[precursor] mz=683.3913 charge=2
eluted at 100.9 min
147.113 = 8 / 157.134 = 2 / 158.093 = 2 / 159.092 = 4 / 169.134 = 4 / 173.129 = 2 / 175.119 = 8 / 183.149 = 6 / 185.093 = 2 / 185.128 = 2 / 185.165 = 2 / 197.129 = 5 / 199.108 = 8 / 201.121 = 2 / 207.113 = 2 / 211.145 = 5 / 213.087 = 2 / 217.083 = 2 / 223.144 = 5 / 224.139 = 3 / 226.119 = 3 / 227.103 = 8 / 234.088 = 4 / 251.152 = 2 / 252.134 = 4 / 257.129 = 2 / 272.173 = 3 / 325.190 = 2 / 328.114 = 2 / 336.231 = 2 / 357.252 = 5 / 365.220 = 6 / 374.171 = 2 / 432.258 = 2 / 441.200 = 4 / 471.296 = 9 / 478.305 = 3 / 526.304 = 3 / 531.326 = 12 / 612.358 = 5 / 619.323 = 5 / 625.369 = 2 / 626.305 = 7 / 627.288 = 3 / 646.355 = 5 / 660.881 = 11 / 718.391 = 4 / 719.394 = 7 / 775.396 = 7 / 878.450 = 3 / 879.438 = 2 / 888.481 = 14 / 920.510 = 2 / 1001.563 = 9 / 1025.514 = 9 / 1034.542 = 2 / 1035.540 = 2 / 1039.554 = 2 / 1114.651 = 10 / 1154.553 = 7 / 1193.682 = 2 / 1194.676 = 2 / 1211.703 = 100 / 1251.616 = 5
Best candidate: (cam)-PPLILEDVSLGR - leaning
Fragment annotation: y1-NH3+ 158.093, y1+ 175.119, internal-PL-CO 183.149, internal-PL 211.145, a2+ 224.139, b2+ 252.134, b3+ 365.220, y4+ 432.258, b4+ 478.305, y5+ 531.326, y6+ 646.355, y7+ 775.396, y8+ 888.481, y9+ 1001.563, y10+ 1114.651, y11-H2O+ 1193.682, y11-NH3+ 1194.676, y11+ 1211.703

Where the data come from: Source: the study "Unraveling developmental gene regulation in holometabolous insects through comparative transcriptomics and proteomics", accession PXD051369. The origin of the sample is Bombyx mori. Sample details: material: whole animal; time: pupa, day 3 post-pupation; stage: pupa. For digestion, trypsin was used. The spectra come from Orbitrap Exploris 480, and fragmentation was by HCD.